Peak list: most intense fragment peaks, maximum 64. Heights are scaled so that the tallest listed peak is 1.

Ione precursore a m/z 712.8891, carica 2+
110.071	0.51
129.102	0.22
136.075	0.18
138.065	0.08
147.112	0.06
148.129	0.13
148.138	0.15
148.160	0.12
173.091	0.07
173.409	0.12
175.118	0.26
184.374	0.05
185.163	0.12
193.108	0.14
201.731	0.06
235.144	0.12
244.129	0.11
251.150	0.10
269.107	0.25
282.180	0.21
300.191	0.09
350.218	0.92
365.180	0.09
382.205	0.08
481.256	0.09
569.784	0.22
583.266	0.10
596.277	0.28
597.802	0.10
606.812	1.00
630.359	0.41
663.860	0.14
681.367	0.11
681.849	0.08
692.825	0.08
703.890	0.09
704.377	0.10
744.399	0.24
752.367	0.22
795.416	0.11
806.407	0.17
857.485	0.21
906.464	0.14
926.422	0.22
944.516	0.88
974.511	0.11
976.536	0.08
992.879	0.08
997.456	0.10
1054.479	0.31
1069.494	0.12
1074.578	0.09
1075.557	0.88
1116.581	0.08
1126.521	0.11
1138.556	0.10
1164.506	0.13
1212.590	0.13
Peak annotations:
- y1 +R, 175.118
- y6, 630.359
- y7 +N, 744.399
- y8 +L, 857.485
- y9 +S, 944.516
- y10 +M, 1075.557
- y11 2+ +H, 606.812
- b3 +VLH, 350.218
- b4 +M, 481.256
- b6 +SL, 681.367
- b7 +N, 795.416
- y11-H2O 2+, 597.802
- a2, 185.163
- precursor-H2O 2+, 703.890
- precursor-NH3 2+, 704.377
- internal LH, 251.150
- internal HM, 269.107
- immonium H, 110.071
Sequence: VLHMSLNPTSVAR, probability 99%
Elemental formula: C61H105N19O18S
Precursor mass error: +2.2 ppm
Share of listed intensity explained: 55%
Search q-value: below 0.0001
Protein: Mitotic spindle assembly checkpoint protein MAD1 (MAD1L1, Q9Y6D9)
Organism: Homo sapiens
Measured neutral mass: 1423.764 Da

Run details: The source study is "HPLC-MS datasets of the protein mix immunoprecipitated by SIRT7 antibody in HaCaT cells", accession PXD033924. Species sampled: Homo sapiens. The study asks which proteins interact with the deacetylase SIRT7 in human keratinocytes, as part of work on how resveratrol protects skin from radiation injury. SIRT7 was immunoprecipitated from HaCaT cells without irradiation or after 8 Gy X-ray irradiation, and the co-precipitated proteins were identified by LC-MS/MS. SIRT7 (or control IgG) co-immunoprecipitation with crosslinked protein A/G magnetic beads; SDS-PAGE, Coomassie staining, in-gel trypsin digestion, ZipTip C18 cleanup; Orbitrap Fusion LC-MS/MS, Proteome Discoverer search. Sample details: strain: HaCaT; material: keratinocyte cell lysate; medium: DMEM with 10% fetal bovine serum. Protease: trypsin. Tandem mass spectra were obtained on Orbitrap Fusion by means of HCD fragmentation.